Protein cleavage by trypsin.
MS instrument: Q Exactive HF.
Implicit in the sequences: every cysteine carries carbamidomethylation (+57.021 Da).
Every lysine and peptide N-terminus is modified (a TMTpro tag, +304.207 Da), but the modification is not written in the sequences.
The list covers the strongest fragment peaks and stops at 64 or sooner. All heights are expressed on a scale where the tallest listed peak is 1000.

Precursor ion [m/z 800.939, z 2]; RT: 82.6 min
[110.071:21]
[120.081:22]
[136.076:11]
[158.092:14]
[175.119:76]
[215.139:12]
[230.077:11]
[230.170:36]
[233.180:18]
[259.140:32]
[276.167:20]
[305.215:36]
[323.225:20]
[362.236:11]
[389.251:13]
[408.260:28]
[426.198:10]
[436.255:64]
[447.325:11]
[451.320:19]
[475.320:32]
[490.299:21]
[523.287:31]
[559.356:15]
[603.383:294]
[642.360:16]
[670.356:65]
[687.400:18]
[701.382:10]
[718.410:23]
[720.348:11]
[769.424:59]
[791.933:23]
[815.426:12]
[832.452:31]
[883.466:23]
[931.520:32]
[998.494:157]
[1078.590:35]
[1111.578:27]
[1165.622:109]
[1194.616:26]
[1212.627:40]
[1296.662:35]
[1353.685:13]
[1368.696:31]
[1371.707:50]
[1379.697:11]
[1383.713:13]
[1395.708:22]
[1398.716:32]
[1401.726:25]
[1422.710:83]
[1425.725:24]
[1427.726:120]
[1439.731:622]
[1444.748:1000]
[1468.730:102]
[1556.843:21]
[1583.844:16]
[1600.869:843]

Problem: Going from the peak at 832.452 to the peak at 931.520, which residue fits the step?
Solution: Peak-to-peak difference 99.068; matches valine (V), residue mass 99.068.

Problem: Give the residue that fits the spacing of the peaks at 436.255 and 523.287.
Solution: The peaks are 87.032 apart, matching serine (S) with residue mass 87.032.

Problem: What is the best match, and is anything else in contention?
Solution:
1. MSFVNDLTITR - 99%

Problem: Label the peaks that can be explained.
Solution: 120.081 = F immonium | 158.092 = y1-NH3 | 175.119 = y1 | 259.140 = y2-NH3 | 276.167 = y2 | 305.215 = cleaved tag | 389.251 = y3 | 408.260 = a1 | 436.255 = b1 | 490.299 = y4 | 523.287 = b2 | 603.383 = y5 | 642.360 = a3 | 670.356 = b3 | 701.382 = y6-NH3 | 718.410 = y6 | 769.424 = b4 | 791.933 = parent-H2O^2 | 815.426 = y7-NH3 | 832.452 = y7 | 883.466 = b5 | 931.520 = y8 | 998.494 = b6 | 1078.590 = y9 | 1111.578 = b7 | 1165.622 = y10 | 1194.616 = b8-H2O | 1212.627 = b8 | 1600.869 = parent

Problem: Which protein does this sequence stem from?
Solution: Adipocyte plasma membrane-associated protein (Apmap, Q7TP48), residues 157 to 167 (other genes whose proteins hold it: 1).

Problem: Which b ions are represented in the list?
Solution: b1, b2, b3, b4, b5, b6, b7 and b8.

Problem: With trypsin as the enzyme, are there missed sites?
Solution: None were missed.